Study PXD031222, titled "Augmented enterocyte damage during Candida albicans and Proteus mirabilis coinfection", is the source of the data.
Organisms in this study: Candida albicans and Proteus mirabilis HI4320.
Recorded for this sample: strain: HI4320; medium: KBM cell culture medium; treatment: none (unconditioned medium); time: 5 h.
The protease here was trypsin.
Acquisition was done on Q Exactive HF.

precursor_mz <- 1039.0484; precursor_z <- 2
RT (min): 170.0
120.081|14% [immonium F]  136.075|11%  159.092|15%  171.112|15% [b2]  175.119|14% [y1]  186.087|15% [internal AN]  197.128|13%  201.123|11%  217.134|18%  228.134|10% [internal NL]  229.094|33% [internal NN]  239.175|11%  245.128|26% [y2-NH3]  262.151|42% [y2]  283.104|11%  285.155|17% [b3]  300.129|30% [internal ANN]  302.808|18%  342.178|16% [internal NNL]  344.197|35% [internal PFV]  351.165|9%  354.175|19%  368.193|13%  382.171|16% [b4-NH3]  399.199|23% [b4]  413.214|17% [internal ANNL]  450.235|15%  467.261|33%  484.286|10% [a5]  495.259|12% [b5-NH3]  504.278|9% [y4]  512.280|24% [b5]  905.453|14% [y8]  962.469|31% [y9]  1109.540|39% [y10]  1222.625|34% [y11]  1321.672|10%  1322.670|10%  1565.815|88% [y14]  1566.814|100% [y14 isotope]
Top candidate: VANNLPFVLFGGMNVLESR (confidence 99%)
Explained intensity: 76%; Bond coverage: 11 of 18; Protein match: 2-dehydro-3-deoxyphosphooctonate aldolase (kdsA, B4EVS0); Taxon: Proteus mirabilis